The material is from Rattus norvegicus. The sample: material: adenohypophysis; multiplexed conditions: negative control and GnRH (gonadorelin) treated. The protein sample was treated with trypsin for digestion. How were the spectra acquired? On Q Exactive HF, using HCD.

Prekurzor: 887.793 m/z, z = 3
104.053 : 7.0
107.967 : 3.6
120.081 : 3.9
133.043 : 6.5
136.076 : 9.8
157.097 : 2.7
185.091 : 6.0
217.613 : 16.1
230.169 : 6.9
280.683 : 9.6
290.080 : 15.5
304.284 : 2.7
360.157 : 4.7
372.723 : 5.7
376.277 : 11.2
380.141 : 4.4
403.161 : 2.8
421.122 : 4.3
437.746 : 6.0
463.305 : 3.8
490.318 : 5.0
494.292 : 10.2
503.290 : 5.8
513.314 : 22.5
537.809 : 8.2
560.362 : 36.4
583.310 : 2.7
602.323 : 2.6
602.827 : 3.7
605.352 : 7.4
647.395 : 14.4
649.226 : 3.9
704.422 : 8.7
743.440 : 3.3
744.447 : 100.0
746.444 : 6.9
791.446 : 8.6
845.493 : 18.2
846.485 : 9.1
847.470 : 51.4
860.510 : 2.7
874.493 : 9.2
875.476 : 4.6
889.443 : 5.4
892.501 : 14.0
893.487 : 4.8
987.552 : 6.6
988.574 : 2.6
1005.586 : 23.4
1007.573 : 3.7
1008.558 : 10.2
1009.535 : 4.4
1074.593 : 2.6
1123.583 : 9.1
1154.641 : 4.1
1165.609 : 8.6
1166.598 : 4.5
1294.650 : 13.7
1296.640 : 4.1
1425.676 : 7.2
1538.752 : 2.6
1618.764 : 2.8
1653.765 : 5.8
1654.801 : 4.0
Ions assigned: 104.053: imm. M, 120.081: imm. F, 133.043: imm. C(cam), 136.076: imm. Y, 157.097: internal PS-CO, 185.091: internal PS, 230.169: intact tag, 280.683: y3²⁺, 290.080: internal C[Carbamidomethyl]E, 360.157: internal MLD, 372.723: y5²⁺, 376.277: y1, 421.122: internal C[Carbamidomethyl]EM, 463.305: y2, 490.318: b2, 560.362: y3, 605.352: b3, 647.395: y4, 704.422: b4, 744.447: y5, 791.446: b5, 845.493: y6, 874.493: b6-H2O, 892.501: b6, 987.552: b7-H2O, 1005.586: b7, 1008.558: y7, 1123.583: y8, 1165.609: b8, 1294.650: b9, 1425.676: b10, 1538.752: b11
Sequence: [TMT6plex]-FIDVSTLC[Carbamidomethyl]EMLDYTPSPSK[TMT6plex]
P(correct): 99%
PTMs: a TMT 6/10/11-plex tag on the N-terminus, carbamidomethylation on C8 and a TMT 6/10/11-plex tag on K19; Monoisotopic mass: 2660.3483 Da; Explained intensity: 64%; Bonds covered: 17 of 18; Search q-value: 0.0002; Neutral mass: 2660.357 Da; Residues whose order the peaks leave open: F1-I2